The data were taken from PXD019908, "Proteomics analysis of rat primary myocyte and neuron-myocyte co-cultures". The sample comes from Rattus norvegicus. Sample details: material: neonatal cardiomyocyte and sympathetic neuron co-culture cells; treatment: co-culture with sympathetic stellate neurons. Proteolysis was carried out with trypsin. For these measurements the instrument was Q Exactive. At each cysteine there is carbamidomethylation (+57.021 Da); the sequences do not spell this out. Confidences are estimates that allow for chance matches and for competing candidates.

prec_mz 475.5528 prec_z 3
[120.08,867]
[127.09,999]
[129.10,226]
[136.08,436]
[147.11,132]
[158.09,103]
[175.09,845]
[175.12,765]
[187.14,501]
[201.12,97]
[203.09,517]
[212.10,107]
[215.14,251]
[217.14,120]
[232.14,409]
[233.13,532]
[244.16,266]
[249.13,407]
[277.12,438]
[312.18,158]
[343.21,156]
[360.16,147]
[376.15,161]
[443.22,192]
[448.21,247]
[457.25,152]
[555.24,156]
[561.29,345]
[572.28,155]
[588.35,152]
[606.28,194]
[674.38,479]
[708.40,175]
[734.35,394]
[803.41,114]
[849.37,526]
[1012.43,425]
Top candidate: AMLPYDQYMHR
Est. probability: 0.99
Other possibilities: none in contention
Modifications: none
Elemental formula: C63H93N17O17S2
Precursor error: -0.8 ppm
Bonds covered: 9 of 10
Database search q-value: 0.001
Protein match: Glucose-6-phosphate isomerase (Gpi, Q6P6V0)
Species: Rattus norvegicus
Neutral mass: 1423.637 Da
Specificity: one end was not made by the enzyme
Fragment matches:
136.08,imm. Y
158.09,y1-NH3
175.09,a2
175.12,y1
203.09,b2
312.18,y2
376.15,internal-PYD
443.22,y3
555.24,y8^2+
606.28,y4
734.35,y5
849.37,y6
1012.43,y7